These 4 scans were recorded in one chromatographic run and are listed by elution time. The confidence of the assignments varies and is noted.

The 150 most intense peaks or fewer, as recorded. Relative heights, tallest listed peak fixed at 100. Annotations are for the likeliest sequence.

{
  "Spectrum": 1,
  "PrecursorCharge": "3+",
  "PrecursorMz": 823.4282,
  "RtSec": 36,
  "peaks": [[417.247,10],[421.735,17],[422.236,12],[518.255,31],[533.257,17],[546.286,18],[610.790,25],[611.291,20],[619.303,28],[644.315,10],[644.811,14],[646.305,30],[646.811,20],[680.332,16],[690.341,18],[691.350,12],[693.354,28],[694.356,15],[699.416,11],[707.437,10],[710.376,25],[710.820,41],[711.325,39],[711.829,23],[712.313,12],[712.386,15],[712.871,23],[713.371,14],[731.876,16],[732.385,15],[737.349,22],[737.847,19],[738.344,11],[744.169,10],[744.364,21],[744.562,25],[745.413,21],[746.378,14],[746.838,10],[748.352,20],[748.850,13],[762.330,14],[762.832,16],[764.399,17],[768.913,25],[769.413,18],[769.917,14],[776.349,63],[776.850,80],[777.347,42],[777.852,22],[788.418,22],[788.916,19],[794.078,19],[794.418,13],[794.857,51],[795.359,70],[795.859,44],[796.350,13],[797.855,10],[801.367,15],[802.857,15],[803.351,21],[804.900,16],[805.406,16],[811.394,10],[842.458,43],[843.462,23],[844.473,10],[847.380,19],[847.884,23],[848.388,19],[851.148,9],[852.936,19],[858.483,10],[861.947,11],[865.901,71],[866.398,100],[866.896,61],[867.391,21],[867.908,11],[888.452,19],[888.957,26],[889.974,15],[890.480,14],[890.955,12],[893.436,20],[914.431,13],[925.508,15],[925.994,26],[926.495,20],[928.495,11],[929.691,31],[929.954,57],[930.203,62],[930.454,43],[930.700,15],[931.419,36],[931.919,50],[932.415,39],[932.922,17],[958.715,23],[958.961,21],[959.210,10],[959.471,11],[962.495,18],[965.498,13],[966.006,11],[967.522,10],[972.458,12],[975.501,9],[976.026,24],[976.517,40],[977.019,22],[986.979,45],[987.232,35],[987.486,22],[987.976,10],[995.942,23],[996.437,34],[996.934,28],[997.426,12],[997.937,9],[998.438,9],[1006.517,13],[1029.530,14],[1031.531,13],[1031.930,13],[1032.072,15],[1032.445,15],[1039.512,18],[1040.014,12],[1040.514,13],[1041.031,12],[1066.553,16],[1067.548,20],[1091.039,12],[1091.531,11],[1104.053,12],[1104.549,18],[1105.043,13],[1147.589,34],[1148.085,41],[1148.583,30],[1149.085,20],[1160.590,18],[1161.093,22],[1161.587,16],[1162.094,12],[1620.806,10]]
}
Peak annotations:
* 417.25 = y3 +ELR
* 546.29 = y4 +E
* 693.35 = y5 +F
* 764.40 = y6 +A
* 893.44 = y7 +E
* 1006.52 = y8 +L
* 707.44 = b8
* 746.38 = y6-H2O
* 644.81 = y11-NH3^2+
* 694.36 = y5 13C
Putative peptide: GPVAVVLADNEPGELLEAFEELR picked at isotope +1 (prob. 50%) / GPVAVVLADN[Deamidated]EPGELLEAFEELR (prob. 30%)
A deamidated peptide is hard to tell from a heavier isotope of the unmodified one.

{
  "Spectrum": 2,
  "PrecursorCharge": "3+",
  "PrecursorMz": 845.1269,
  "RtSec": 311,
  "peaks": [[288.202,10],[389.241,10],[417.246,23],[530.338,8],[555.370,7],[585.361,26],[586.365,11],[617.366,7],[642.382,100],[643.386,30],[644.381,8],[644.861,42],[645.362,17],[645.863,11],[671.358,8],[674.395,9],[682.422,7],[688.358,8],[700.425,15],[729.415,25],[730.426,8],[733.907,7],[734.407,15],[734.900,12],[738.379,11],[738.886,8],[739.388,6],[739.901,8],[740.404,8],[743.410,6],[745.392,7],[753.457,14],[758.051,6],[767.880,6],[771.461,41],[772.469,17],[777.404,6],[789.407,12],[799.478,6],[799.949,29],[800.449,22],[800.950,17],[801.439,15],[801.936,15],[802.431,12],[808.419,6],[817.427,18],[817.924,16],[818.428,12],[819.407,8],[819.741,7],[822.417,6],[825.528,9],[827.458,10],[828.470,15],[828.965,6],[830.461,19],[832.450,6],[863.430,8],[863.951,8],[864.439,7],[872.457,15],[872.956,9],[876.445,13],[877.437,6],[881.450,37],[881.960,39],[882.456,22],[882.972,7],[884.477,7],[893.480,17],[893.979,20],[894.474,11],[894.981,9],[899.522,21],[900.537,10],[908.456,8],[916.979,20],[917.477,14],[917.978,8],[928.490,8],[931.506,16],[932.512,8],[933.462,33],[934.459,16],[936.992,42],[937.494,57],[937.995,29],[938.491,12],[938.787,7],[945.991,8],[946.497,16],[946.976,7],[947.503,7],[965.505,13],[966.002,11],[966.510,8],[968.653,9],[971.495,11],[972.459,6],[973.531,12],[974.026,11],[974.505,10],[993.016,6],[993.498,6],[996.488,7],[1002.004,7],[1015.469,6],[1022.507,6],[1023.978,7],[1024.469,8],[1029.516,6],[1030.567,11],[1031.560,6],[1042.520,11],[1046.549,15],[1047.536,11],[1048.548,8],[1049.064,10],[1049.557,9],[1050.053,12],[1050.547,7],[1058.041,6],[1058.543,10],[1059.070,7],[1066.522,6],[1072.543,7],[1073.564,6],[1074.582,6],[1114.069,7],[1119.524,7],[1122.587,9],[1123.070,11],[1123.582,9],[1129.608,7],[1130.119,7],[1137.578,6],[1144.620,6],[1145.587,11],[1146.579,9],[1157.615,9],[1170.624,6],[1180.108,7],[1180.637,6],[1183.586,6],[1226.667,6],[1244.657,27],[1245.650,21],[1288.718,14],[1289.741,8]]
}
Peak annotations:
* 288.20 = y2 +IR
* 417.25 = y3 +E
* 530.34 = y4 +L
* 617.37 = y5 +S
* 674.40 = y6 +G
* 789.41 = y7 +D
* 876.45 = y8 +S
* 933.46 = y9 +G
* 1046.55 = y10 +I
* 801.44 = y16^2+
* 936.99 = y19^2+ +IAS
* 800.45 = y24^3+
* 1029.52 = y10-NH3
* 928.49 = y19-NH3^2+
* 801.94 = y16^2+ 13C
* 802.43 = y16^2+ 13C2
* 934.46 = y9 13C
* 937.49 = y19^2+ 13C
* 938.00 = y19^2+ 13C2
* 938.49 = y19^2+ 13C3
Putative peptide: MITLAQIASQVGGTLIGSDGSLEIR picked at isotope +3 (prob. 80%)
Likely interfering peptide: TTLASLIAGAMDVPFLTTSGPVLEK/3 at m/z 844.79, with y3 389.24, y5 585.36, y6 642.38, b7 700.43, y7 729.42, b8 771.46, y8 830.46, b10 899.52, y9 931.51, b11 1030.57, b12 1145.59, b13 1244.66, y12 1288.72

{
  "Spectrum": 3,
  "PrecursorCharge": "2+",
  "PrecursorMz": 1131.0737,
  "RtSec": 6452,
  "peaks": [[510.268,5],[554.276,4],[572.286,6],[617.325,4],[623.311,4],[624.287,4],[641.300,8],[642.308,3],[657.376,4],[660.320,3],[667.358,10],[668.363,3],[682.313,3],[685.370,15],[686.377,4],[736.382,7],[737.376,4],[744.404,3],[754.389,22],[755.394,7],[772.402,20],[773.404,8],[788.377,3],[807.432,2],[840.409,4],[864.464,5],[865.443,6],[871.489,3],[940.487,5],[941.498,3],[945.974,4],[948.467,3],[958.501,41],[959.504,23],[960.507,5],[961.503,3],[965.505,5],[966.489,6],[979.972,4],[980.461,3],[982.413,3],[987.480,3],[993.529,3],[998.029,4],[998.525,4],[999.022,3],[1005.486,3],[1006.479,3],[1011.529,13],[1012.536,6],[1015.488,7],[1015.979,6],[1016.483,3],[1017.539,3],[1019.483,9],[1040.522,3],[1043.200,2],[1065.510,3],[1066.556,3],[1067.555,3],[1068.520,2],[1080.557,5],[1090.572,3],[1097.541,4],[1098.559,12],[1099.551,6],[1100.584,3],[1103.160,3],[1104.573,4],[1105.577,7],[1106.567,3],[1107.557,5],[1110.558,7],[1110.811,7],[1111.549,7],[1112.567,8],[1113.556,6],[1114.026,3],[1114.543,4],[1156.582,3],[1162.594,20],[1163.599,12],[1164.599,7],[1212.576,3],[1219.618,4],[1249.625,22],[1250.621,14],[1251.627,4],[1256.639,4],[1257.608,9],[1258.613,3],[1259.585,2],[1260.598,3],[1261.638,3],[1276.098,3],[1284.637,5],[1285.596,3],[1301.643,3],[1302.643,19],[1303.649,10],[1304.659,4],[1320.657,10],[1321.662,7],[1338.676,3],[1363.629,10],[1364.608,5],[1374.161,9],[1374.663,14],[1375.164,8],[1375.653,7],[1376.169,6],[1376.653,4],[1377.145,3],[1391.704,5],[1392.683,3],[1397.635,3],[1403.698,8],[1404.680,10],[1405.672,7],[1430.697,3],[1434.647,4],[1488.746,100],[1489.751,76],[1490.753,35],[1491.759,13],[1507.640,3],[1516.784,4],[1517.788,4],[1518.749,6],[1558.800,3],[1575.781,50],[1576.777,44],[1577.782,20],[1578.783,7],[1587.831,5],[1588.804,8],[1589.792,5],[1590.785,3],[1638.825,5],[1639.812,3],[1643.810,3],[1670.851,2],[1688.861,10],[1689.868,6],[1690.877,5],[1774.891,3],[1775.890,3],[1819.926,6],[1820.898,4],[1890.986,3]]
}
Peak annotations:
* 617.33 = y5
* 958.50 = y8 +PML
* 1105.58 = y9 +F
* 1162.59 = y10 +G
* 1249.63 = y11 +S
* 1320.66 = y12 +A
* 1391.70 = y13 +A
* 1488.75 = y14 +P
* 1575.78 = y15 +S
* 1688.86 = y16 +L
* 1819.93 = y17 +M
* 945.97 = y18^2+ +A
* 1066.56 = y21^2+ +AGI
* 572.29 = b7
* 685.37 = b8 +L
* 772.40 = b9 +S
* 940.49 = b11 +PA
* 1011.53 = b12 +A
* 1098.56 = b13 +S
* 1302.64 = b15 +GF
* 1643.81 = b18 +PML
* 1670.85 = y16-H2O
* 554.28 = b7-H2O
* 667.36 = b8-H2O
* 754.39 = b9-H2O
* 993.53 = b12-H2O
* 1080.56 = b13-H2O
* 1284.64 = b15-H2O
* 657.38 = a8
* 744.40 = a9
* 668.36 = b8-H2O 13C
* 686.38 = b8 13C
* 755.39 = b9-H2O 13C
* 773.40 = b9 13C
* 941.50 = b11 13C
* 959.50 = y8 13C
* 960.51 = y8 13C2
* 961.50 = y8 13C3
* 1012.54 = b12 13C
* 1163.60 = y10 13C
* 1164.60 = y10 13C2
* 1250.62 = y11 13C
* 1251.63 = y11 13C2
* 1303.65 = b15 13C
* 1304.66 = b15 13C2
* 1321.66 = y12 13C
* 1489.75 = y14 13C
* 1490.75 = y14 13C2
* 1491.76 = y14 13C3
* 1576.78 = y15 13C
* 1577.78 = y15 13C2
* 1578.78 = y15 13C3
* 1689.87 = y16 13C
* 1690.88 = y16 13C2
Putative peptide: AGAGIAMLSPAASGFPMLEELAR picked at isotope +1 (prob. 99%)
Mods: none
Chemical formula: C99H162N26O30S2
Explained intensity: 64%

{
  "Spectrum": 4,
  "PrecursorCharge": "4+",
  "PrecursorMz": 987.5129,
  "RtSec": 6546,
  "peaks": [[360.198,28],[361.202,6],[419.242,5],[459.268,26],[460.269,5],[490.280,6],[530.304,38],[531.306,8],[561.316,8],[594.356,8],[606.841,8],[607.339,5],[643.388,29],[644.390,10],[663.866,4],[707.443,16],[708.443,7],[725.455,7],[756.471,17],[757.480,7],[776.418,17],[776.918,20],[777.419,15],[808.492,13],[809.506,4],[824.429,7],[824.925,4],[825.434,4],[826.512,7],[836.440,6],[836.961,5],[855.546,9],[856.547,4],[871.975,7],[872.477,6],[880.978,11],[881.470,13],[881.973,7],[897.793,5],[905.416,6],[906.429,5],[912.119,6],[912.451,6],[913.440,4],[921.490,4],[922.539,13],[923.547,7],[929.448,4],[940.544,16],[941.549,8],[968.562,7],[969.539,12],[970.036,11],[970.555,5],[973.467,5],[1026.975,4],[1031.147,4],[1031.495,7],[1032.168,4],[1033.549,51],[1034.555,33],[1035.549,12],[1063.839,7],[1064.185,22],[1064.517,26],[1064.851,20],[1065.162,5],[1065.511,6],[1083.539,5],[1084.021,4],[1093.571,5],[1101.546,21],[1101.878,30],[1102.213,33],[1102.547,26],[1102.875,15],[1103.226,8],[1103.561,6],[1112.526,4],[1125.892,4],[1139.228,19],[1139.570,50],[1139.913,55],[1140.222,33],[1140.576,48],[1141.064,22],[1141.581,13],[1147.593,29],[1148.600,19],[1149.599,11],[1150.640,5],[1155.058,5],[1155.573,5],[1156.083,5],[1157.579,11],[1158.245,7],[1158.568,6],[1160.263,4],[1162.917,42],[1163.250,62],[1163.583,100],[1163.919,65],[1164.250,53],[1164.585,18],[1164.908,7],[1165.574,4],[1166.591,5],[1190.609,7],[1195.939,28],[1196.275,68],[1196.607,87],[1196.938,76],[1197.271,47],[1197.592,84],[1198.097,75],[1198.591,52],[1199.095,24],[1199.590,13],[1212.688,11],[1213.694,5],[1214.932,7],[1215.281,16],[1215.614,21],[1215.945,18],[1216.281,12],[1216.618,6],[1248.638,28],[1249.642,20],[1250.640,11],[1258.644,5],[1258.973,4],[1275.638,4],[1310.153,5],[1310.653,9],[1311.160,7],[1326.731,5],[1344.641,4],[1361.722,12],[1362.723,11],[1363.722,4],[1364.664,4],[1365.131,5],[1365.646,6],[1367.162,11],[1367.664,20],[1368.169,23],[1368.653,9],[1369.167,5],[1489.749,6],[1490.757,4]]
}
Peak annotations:
* 360.20 = y3 +GQR
* 459.27 = y4 +V
* 530.30 = y5 +A
* 643.39 = y6 +L
* 756.47 = y7 +L
* 855.55 = y8 +V
* 1212.69 = y11 +PME
* 606.84 = y11^2+
* 1326.73 = y12 +N
* 663.87 = y12^2+
* 776.42 = y14^2+ +PQ
* 1026.98 = b18^2+
* 1083.54 = b19^2+ +L
* 1310.15 = b23^2+
* 1367.16 = b24^2+ +N
* 1063.84 = b28^3+
* 1101.55 = b29^3+ +L
* 1139.23 = b30^3+ +L
* 1162.92 = b31^3+ +A
* 1195.94 = b32^3+ +V
* 1214.93 = b33^3+ +G
* 1139.57 = y21-NH3^2+
* 361.20 = y3 13C
* 460.27 = y4 13C
* 531.31 = y5 13C
* 607.34 = y11^2+ 13C
* 644.39 = y6 13C
* 757.48 = y7 13C
* 776.92 = y14^2+ 13C
* 777.42 = y14^2+ 13C2
* 856.55 = y8 13C
* 1101.88 = b29^3+ 13C
* 1102.21 = b29^3+ 13C2
* 1102.55 = b29^3+ 13C3
* 1163.25 = b31^3+ 13C
* 1163.58 = b31^3+ 13C2
* 1163.92 = b31^3+ 13C3
* 1196.28 = b32^3+ 13C
* 1196.61 = b32^3+ 13C2
* 1196.94 = b32^3+ 13C3
* 1213.69 = y11 13C
* 1310.65 = b23^2+ 13C
* 1311.16 = b23^2+ 13C2
* 1367.66 = b24^2+ 13C
* 1368.17 = b24^2+ 13C2
Putative peptide: LLEAIPEKEVEDFHSAEDLLDPQNPMEVLLAVGQR picked at isotope +2 (prob. 90%)
Mods: none
Chemical formula: C174H278N44O58S
Explained intensity: 44%

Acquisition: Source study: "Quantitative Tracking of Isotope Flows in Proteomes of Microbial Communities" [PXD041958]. The study develops a proteomic stable isotope probing method that identifies and quantifies 15N incorporation into thousands of proteins from microbial community samples. It was validated with acid mine drainage biofilm standards of known 15N enrichment and then used to follow 15N flow from established into regrowing biofilms over time. These runs are repeat injections of one dynamic SIP sample at the first time point. Chemoautotrophic acid mine drainage biofilms grown in laboratory bioreactors with (15NH4)2SO4 as nitrogen source; whole-cell protein extract digested and analysed by LC-MS/MS on an LTQ Orbitrap Velos with Orbitrap MS2. Protein cleavage by trypsin. The instrument was LTQ Orbitrap Velos, and the fragmentation method was CID.